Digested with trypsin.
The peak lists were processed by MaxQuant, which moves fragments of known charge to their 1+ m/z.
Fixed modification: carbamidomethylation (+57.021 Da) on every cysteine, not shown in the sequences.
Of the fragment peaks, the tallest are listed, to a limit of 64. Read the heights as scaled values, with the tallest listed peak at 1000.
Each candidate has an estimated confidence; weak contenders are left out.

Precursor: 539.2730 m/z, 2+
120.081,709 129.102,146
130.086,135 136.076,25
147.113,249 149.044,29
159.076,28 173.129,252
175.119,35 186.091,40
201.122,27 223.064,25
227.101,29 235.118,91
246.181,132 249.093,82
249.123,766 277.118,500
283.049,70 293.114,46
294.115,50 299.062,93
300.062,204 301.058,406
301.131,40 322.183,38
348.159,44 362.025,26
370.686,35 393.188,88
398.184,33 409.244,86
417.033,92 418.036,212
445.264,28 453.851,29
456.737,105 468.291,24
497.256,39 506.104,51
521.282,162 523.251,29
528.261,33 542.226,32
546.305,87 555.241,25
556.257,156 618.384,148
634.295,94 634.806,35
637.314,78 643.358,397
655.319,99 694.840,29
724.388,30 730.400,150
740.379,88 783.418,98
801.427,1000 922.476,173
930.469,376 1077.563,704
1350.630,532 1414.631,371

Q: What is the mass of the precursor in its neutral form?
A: 1076.531 Da, which is the difference m/z − 1.00728 multiplied by 2.

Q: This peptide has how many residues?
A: Peptide length = 9 residues.

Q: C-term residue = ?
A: K, that is, lysine.

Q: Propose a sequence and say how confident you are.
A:
- FEASPHYVK (99%)

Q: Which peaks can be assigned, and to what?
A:
147.113,y1 +K
246.181,y2 +V
409.244,y3 +Y
546.305,y4 +H
643.358,y5 +P
322.183,y5++
730.400,y6 +S
801.427,y7 +A
930.469,y8 +E
277.118,b2 +FE
348.159,b3 +A
129.102,y1-H2O
130.086,y1-NH3
783.418,y7-H2O
456.737,y8-H2O++
249.123,a2
159.076,internal AS
235.118,internal PH
301.131,internal HY
393.188,internal ASPH
398.184,internal PHY
120.081,imm F
136.076,imm Y

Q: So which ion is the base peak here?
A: The ion y7 accounts for m/z 801.427: the last 7 residues (ASPHYVK), charge 1+.

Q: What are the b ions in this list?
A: b2 and b3.